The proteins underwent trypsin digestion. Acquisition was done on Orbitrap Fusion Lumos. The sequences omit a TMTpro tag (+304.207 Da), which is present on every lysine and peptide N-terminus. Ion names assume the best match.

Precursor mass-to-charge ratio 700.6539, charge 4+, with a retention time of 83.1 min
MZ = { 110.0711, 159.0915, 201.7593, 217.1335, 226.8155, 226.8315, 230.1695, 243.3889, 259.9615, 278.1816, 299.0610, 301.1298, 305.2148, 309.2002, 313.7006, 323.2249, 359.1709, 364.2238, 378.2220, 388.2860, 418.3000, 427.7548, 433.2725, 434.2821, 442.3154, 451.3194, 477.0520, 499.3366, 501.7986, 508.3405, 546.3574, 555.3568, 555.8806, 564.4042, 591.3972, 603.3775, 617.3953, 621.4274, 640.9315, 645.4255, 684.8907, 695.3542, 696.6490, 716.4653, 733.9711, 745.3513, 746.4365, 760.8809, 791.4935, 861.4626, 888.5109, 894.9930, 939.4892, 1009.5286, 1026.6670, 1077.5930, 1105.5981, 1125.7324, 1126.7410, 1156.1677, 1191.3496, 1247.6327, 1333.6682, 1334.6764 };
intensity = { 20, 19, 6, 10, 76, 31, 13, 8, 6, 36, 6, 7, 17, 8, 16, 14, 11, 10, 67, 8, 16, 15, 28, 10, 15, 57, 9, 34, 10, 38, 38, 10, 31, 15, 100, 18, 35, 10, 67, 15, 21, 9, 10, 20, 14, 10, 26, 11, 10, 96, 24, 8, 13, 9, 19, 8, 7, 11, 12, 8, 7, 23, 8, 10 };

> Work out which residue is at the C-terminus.
Lysine (K).

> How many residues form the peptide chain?
16 residues in total.

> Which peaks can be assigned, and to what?
591.3972 y5^2 | 861.4626 b5 | 640.9315 y6^2 | 451.3194 y1 | 546.3574 b2 | 617.3953 b3 | 499.3366 y3^2 | 555.8806 y4^2 | 433.2725 b1 | 746.4365 b4 | 159.0915 W immonium | 305.2148 tag ion | 442.3154 y2^2 | 733.9711 y7^2 | 359.1709 int PFN | 1334.6764 b9 13C | 1333.6682 b9 | 301.1298 int NW

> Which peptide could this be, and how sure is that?
QLAEDPFNNWVALNKK 99%

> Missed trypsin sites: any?
1, after K15.